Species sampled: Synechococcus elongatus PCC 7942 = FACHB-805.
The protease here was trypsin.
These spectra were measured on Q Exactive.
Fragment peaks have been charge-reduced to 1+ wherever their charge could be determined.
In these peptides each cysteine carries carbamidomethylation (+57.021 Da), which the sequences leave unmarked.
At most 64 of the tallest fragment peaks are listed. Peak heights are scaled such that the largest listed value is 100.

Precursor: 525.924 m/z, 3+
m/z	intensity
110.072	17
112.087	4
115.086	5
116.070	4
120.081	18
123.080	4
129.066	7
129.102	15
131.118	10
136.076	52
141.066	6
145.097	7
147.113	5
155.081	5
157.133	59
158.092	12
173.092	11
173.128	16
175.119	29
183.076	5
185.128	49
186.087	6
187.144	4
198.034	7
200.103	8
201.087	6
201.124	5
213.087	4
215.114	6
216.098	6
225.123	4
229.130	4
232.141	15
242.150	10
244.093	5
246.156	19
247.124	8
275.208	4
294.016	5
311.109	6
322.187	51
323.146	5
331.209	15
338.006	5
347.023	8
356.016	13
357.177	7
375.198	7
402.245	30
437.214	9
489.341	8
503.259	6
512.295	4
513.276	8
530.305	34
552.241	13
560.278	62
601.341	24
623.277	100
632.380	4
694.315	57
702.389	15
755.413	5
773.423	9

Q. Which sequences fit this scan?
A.
1. LQDSETEATAQAVGR 99%

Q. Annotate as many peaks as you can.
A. 175.119 -> y(1)+, 232.141 -> y(2)+, 331.209 -> y(3)+, 402.245 -> y(4)+, 530.305 -> y(5)+, 601.341 -> y(6)+, 702.389 -> y(7)+, 773.423 -> y(8)+, 242.150 -> b(2)+, 357.177 -> b(3)+, 158.092 -> y(1)-NH3+, 215.114 -> y(2)-NH3+, 513.276 -> y(5)-NH3+, 755.413 -> y(8)-H2O+, 225.123 -> b(2)-NH3+, 112.087 -> Imm-R-NH3

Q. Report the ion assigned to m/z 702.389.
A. The identity of the m/z 702.389 peak is y(7)+: the last 7 residues (TAQAVGR), charge 1+.

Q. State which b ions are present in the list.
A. b2 and b3.

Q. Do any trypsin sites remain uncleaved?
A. Zero.